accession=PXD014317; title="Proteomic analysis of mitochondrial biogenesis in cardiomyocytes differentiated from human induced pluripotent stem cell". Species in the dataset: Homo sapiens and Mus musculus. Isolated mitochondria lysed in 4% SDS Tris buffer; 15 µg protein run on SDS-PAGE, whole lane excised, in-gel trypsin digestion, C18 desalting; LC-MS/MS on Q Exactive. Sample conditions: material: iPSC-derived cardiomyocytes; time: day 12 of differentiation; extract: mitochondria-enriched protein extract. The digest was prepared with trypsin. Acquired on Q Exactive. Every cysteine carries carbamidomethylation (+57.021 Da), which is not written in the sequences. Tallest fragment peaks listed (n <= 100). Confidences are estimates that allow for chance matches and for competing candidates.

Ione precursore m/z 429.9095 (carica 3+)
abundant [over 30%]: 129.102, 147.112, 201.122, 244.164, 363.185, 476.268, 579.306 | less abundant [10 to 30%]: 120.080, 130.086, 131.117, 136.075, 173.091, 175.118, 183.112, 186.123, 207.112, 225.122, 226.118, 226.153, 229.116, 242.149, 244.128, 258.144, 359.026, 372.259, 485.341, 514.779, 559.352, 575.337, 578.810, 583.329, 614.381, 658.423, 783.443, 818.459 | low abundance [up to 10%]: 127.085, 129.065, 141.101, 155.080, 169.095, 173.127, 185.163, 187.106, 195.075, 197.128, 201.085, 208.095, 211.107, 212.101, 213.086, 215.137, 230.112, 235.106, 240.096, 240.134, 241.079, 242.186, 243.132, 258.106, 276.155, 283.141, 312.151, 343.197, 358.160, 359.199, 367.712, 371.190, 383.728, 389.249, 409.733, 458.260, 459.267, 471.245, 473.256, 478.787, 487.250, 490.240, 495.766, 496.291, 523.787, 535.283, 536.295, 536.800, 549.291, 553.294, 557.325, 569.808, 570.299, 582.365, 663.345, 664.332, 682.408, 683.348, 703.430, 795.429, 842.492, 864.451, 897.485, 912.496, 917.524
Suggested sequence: LQEELAKLSEK
Certainty: 99%
Error: -1.2 ppm
Matched intensity: 39%
Bond coverage: 6 of 10
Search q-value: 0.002
Neutral mass: 1286.707 Da
Order not shown by the fragments: L1-Q2, E4-K7
Peaks accounted for:
y(1)-H2O: 129.102
y(1): 147.112
y(4): 476.268
y(10)-NH3^2+: 579.306
y(3): 363.185
y(1)-NH3: 130.086
y(10)-H2O^2+: 578.810
b(2): 242.149
y(9)-H2O^2+: 514.779
y(2)-H2O: 258.144
y(3)-H2O^2+: 173.091
b(2)-NH3: 225.122
y(8): 917.524
y(8)^2+: 459.267
y(2): 276.155
y(4)-H2O: 458.260
b(3): 371.190
y(9)^2+: 523.787
a(3): 343.197